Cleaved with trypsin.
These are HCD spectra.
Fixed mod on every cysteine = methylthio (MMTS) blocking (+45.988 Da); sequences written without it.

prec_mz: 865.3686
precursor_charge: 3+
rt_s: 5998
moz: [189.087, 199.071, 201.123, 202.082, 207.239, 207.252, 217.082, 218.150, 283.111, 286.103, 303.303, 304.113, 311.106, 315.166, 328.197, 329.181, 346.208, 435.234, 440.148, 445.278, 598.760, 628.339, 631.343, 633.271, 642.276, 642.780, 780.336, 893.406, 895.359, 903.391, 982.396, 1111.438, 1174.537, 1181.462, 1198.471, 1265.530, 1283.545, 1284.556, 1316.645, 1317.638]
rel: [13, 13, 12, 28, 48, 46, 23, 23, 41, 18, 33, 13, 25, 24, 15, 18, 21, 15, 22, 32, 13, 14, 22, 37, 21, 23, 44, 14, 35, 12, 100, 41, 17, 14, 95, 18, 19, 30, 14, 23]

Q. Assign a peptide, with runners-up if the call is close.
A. M(ox)YEDKPLSSESLSESDCGEVQAK (confidence 99%)

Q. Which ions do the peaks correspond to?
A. {"internal-SE-CO": 189.087, "internal-SE-H2O": 199.071, "y2-NH3": 201.123, "internal-SE": 217.082, "y2": 218.150, "a2": 283.111, "internal-SSE-H2O": 286.103, "internal-SSE": 304.113, "b2": 311.106, "y3-H2O": 328.197, "y3-NH3": 329.181, "y3": 346.208, "b3": 440.148, "y4": 445.278, "b10^2": 598.760, "y6": 631.343, "b11-H2O^2": 633.271, "b11^2": 642.276, "b11^2+i": 642.780, "b7": 893.406, "y8": 895.359, "y9": 982.396, "y10": 1111.438, "y11": 1198.471, "b11-H2O": 1265.530, "b11": 1283.545}

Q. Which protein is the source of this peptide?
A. Protein FAM133B (Fam133b, Q9CVI2), residues 183 to 205.